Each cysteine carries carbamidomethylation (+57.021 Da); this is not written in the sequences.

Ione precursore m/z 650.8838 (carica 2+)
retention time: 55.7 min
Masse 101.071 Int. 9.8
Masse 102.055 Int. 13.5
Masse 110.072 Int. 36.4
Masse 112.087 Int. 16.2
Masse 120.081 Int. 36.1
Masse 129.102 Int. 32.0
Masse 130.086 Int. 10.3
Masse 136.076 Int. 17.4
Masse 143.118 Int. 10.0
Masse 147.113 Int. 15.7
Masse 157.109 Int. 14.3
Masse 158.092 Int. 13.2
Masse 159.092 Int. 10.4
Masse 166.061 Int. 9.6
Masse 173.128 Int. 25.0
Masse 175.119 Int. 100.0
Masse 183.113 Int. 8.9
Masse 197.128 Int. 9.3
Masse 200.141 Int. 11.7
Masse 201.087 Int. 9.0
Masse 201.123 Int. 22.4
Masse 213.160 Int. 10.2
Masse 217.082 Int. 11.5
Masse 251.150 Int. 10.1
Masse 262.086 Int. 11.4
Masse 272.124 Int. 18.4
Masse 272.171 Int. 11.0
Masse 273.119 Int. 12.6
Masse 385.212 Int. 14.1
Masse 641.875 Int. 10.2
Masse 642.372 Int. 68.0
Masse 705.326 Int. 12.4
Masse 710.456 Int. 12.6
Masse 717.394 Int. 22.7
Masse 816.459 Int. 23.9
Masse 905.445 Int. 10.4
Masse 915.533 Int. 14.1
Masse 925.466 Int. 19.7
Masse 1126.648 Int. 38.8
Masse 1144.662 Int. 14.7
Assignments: 175.12 y1 +R, 1144.66 y10, 710.46 b6, 1126.65 b10, 157.11 y1-H2O, 158.09 y1-NH3, 273.12 y2-NH3, 641.88 p-H2O++, 642.37 p-NH3++, 102.06 immonium E, 112.09 immonium R-NH3
Top hit: RVELVLLTSDR
Confidence: 0.90
Not ruled out: none found
PTMs: none
Precursor mass error: +1.5 ppm
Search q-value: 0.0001
Protein: ATP synthase gamma chain (atpG, Q1CX34)
Protein positions: 77-87
Taxon: Myxococcus xanthus
Order taken from the database: V2-L6, L7-D10

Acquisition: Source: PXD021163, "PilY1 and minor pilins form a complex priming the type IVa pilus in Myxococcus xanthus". Organism of origin: Myxococcus xanthus DK 1622. Sample conditions: strain: DK1622 derivative. Cleavage enzyme: trypsin. The spectra were recorded on Q Exactive.